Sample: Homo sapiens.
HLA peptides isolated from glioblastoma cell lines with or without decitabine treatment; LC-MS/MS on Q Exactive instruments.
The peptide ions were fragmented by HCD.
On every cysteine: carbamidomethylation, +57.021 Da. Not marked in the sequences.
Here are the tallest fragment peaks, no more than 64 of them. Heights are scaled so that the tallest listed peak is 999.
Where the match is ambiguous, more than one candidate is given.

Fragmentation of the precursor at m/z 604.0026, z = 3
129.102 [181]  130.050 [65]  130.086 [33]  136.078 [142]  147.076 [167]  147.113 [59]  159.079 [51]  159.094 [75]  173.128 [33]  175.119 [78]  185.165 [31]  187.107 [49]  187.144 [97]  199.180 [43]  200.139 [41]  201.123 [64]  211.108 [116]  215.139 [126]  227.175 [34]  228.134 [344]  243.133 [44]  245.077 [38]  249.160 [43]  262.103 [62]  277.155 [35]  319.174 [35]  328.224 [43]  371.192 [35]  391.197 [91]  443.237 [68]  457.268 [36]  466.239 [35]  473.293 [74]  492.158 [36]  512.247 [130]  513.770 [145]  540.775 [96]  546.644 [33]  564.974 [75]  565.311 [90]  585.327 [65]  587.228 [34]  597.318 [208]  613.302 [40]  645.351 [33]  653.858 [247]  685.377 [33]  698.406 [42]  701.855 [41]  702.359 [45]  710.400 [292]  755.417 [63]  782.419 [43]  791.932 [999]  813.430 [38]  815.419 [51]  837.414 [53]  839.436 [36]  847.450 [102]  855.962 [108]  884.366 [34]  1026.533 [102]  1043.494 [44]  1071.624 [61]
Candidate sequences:
- VQYLLLSRPIDYSSR (confidence 0.99)
Calculated monoisotopic mass: 1808.9785 Da; Error: +4.1 ppm; Share of listed intensity explained: 57%; Bonds covered: 9 of 14; Taxon: Homo sapiens; Order taken from the database: S7-R8, P9-D11, Y12-S14
Peak identities:
791.932	y13++
228.134	b2
710.400	y12++
653.858	y11++
597.318	y10++
136.078	imm. Y
512.247	y4
211.108	b2-NH3
855.962	y14++
847.450	y14-NH3++
540.775	y9++
391.197	b3
175.119	y1
201.123	internal LS
837.414	y7
199.180	internal LL-CO
249.160	internal YL-CO
200.139	a2
277.155	internal YL
227.175	internal LL
645.351	y11-NH3++
173.128	internal LS-CO